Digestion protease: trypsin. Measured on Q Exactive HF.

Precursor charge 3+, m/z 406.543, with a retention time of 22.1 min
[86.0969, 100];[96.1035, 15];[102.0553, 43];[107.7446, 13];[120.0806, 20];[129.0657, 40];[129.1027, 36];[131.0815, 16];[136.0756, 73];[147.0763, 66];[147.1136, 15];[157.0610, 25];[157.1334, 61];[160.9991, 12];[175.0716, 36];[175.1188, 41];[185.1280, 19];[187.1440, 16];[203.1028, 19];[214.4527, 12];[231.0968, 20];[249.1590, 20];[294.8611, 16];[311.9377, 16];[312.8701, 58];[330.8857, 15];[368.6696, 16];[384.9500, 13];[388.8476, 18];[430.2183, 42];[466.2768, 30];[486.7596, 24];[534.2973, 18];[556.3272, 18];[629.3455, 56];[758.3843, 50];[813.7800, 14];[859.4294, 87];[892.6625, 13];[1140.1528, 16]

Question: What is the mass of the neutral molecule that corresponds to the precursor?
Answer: Applying (m/z − 1.00728) × 3 yields 1216.607 Da.

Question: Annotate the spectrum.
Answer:
- 175.1188: y1 +R
- 466.2768: y3 +YK
- 629.3455: y4 +Y
- 758.3843: y5 +E
- 859.4294: y6 +T
- 430.2183: y6++
- 486.7596: y7++ +L
- 175.0716: b2 +SS
- 157.0610: b2-H2O
- 147.0763: a2
- 157.1334: int(AL-CO)
- 185.1280: int(AL)
- 203.1028: int(TE-CO)
- 231.0968: int(TE)
- 86.0969: imm(L/I)
- 102.0553: imm(E)
- 136.0756: imm(Y)

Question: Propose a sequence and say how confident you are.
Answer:
  SSALTEYYKR (confidence 0.99)

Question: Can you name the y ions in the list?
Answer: y1, y3, y4, y5, y6 and y7.